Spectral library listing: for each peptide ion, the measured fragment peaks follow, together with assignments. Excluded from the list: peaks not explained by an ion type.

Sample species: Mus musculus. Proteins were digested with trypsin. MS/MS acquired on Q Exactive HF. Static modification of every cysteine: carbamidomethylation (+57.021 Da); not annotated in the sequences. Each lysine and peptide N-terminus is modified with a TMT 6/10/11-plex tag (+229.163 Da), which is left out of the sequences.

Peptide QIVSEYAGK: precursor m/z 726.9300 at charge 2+
101.072 61 immonium Q
102.056 46 immonium E
136.076 58 immonium Y
230.171 999 intact tag
330.234 161 a1+
358.229 422 b1+
376.276 243 y1+
433.298 131 y2+
443.318 79 a2+
471.314 221 b2+
487.307 30 y3-NH3+
504.336 102 y3+
570.383 112 b3+
657.415 50 b4+
667.398 96 y4+
758.465 36 a5+
786.464 87 b5+
796.443 35 y5+
883.474 106 y6+
949.519 40 b6+
982.542 68 y7+
1095.626 34 y8+
Conf.: 99%

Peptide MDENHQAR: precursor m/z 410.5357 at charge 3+
101.072 59 immonium Q
102.056 124 immonium E
110.072 999 immonium H
112.087 196 immonium R-NH3
158.093 256 y1-NH3+
175.119 724 y1+
229.130 54 y2-NH3+
230.170 456 intact tag
246.156 204 y2+
256.140 115 y4++
357.188 104 y3-NH3+
361.210 93 b1+
374.215 285 y3+
476.239 426 b2+
511.275 80 y4+
577.285 85 a3+
605.281 140 b3+
691.331 65 a4+
719.324 82 b4+
Conf.: 99%

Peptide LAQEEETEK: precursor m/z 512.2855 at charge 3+
101.072 100 immonium Q
102.056 968 immonium E
203.103 75 internal ET-CO
213.088 167 internal ET-H2O
230.171 896 intact tag
231.098 91 internal ET
241.082 422 internal EE-H2O
244.158 70 y2-H2O++
259.093 42 internal EE
315.260 285 a1+
343.255 740 b1+
359.250 34 y1-NH3+
376.276 933 y1+
386.297 131 a2+
414.292 999 b2+
487.309 223 y2-H2O+
505.319 624 y2+
514.356 251 a3+
542.351 839 b3+
606.368 448 y3+
643.400 260 a4+
654.368 46 b4-NH3+
671.394 602 b4+
717.400 90 y4-H2O+
735.410 132 y4+
772.446 137 a5+
800.436 248 b5+
901.484 34 a6+
929.474 44 b6+
Conf.: 99%

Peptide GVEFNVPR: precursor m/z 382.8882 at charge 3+
102.056 141 immonium E
112.087 39 immonium R-NH3
120.081 999 immonium F
136.590 14 y2++
158.093 61 y1-NH3+
175.119 340 y1+
186.124 61 y3++
230.170 126 intact tag
254.162 46 y2-H2O+
255.146 215 y2-NH3+
259.197 88 a1+
262.119 59 internal FN
272.172 411 y2+
287.192 355 b1+
358.265 397 a2+
371.241 135 y3+
386.260 455 b2+
468.256 102 y4-NH3+
485.283 194 y4+
487.308 203 a3+
515.303 471 b3+
615.327 24 y5-NH3+
632.355 48 y5+
634.379 66 a4+
644.368 14 b4-H2O+
662.374 68 b4+
776.417 52 b5+
Conf.: 99%

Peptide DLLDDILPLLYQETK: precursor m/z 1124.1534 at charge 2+
136.076 43 immonium Y
183.149 85 internal LP-CO
211.144 115 internal LP
227.176 22 internal LL
230.170 505 intact tag
324.228 105 internal ILP
344.146 39 internal LDD
345.197 467 b1+
376.276 238 y1+
430.287 127 a2+
457.231 27 internal LLDD
458.284 227 b2+
477.324 169 y2+
487.294 25 internal PLLY
543.371 45 a3+
571.367 136 b3+
588.353 21 y3-H2O+
606.367 106 y3+
686.393 250 b4+
716.411 24 y4-H2O+
717.398 45 y4-NH3+
734.426 104 y4+
783.409 38 b5-H2O+
801.421 999 b5+
886.510 60 y13-H2O++
897.489 130 y5+
914.506 262 b6+
999.591 23 a7+
1010.576 57 y6+
1027.589 171 b7+
1220.710 150 y8+
1333.797 27 y9+
Conf.: 99%

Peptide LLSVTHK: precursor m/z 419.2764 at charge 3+
110.072 972 immonium H
211.120 25 internal TH-CO
230.170 920 intact tag
239.114 75 internal TH
257.171 425 y2++
307.695 59 y3++
315.260 239 a1+
343.254 539 b1+
359.250 28 y1-NH3+
376.276 999 y1+
428.344 81 a2+
456.339 567 b2+
495.326 27 y2-H2O+
513.334 347 y2+
515.376 144 a3+
525.360 323 b3-H2O+
543.371 949 b3+
596.373 23 y3-H2O+
614.383 139 y3+
614.445 101 a4+
624.428 89 b4-H2O+
642.440 132 b4+
725.477 66 b5-H2O+
743.486 54 b5+
Conf.: 99%